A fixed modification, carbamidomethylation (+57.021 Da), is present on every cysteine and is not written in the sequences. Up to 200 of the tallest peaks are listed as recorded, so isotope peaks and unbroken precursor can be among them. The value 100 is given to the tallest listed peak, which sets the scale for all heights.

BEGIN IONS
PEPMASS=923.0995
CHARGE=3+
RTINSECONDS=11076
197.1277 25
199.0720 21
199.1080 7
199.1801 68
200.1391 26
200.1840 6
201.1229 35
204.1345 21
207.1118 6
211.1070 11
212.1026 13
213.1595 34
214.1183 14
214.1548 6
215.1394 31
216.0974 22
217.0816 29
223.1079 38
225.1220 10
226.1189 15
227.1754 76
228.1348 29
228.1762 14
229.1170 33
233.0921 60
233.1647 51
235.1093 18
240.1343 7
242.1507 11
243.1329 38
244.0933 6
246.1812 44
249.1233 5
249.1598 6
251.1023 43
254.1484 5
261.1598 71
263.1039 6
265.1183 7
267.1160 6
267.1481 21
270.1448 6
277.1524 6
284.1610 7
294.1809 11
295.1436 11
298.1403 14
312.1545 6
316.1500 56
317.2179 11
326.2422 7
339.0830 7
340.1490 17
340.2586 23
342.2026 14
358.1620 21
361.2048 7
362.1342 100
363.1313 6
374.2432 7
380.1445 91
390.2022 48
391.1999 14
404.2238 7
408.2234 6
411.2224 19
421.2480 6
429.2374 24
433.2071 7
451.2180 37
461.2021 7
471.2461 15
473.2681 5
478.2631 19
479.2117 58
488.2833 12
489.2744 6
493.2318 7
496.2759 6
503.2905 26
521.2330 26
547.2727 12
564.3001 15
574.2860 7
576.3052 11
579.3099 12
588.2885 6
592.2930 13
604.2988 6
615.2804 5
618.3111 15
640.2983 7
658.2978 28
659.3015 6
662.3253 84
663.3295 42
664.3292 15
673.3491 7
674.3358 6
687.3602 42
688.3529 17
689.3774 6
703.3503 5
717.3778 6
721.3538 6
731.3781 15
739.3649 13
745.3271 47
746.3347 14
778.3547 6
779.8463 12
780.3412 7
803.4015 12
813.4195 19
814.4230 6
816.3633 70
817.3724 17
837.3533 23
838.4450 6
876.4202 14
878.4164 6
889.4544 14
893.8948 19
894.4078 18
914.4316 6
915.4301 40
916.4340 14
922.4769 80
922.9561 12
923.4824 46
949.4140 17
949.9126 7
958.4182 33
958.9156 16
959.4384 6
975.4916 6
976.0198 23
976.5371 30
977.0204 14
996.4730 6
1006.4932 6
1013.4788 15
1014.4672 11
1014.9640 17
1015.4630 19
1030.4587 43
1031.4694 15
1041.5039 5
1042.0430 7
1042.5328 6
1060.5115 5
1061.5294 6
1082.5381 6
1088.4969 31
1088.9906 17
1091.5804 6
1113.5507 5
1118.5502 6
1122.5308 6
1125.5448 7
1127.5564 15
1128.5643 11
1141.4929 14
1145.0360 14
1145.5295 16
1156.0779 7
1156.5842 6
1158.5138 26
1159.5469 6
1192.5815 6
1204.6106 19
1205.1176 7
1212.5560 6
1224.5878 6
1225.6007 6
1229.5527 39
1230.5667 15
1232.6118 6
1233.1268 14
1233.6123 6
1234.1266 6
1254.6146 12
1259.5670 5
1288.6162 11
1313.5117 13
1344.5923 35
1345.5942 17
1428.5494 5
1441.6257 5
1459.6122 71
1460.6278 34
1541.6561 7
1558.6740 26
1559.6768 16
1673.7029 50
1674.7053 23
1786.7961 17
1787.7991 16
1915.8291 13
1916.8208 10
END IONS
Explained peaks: internal-SE-H2O at 199.0720; internal-EV-CO at 201.1229; internal-EV-H2O at 211.1070; internal-VI at 213.1595; internal-IE-CO at 215.1394; internal-QD-CO at 216.0974; internal-SE at 217.0816; a2 at 223.1079; internal-IE-H2O at 225.1220; internal-EV at 229.1170; b2-H2O at 233.0921; internal-IF-CO at 233.1647; internal-IE at 243.1329; internal-QD at 244.0933; y2 at 246.1812; b2 at 251.1023; internal-IF at 261.1598; internal-SEV-H2O at 298.1403; internal-SEV at 316.1500; internal-EID-H2O at 340.1490; internal-EVI at 342.2026; internal-EID at 358.1620; y3 at 361.2048; b3-H2O at 362.1342; internal-IFI at 374.2432; b3 at 380.1445; internal-FIE at 390.2022; a4 at 451.2180; b4-H2O at 461.2021; internal-IEID at 471.2461; b4 at 479.2117; y4 at 521.2330; a5 at 564.3001; b5-H2O at 574.2860; b5 at 592.2930; y11^2 at 615.2804; y5 at 658.2978; y5+i at 659.3015; b6-H2O at 721.3538; b6 at 739.3649; y6 at 745.3271; y6+i at 746.3347; y14^2 at 779.8463; y14^2+i at 780.3412; y7 at 816.3633; y7+i at 817.3724; y15^2 at 837.3533; y16^2 at 893.8948; y8 at 915.4301; y8+i at 916.4340; y17-H2O^2 at 949.4140; y17-H2O^2+i at 949.9126; y17^2 at 958.4182; y17^2+i at 958.9156; y18^2 at 1014.9640; y18^2+i at 1015.4630; y9 at 1030.4587; y9+i at 1031.4694; y19^2 at 1088.4969; y19^2+i at 1088.9906; y10-NH3 at 1141.4929; y20^2 at 1145.0360; y20^2+i at 1145.5295; y10 at 1158.5138; y11 at 1229.5527; y11+i at 1230.5667; y12 at 1344.5923; y12+i at 1345.5942; y13 at 1459.6122; y13+i at 1460.6278; y14-NH3 at 1541.6561; y14 at 1558.6740; y14+i at 1559.6768; y15 at 1673.7029; y15+i at 1674.7053; y16 at 1786.7961; y16+i at 1787.7991; y17 at 1915.8291; y17+i at 1916.8208
Call: YSEVIFIEIDVDDAQDVASHCDVK (0.99)
Mods: only the fixed ones; Chemical formula: C120H183N29O44S; Monoisotopic mass: 2766.2694 Da; Bonds covered: 21 of 23; From protein: Thioredoxin (TXN, H0YSS2); Location: 49-72; Taxon: Taeniopygia guttata; Stretches of unproven order: Y1-S2, V23-K24

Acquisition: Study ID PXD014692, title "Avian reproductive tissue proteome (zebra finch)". Biological source: Taeniopygia guttata. The sample: run type: fraction series; extract: RIPA buffer protein extract, SDS-PAGE in-gel tryptic digest. Protease for the digest: trypsin. These are HCD spectra acquired on Q Exactive.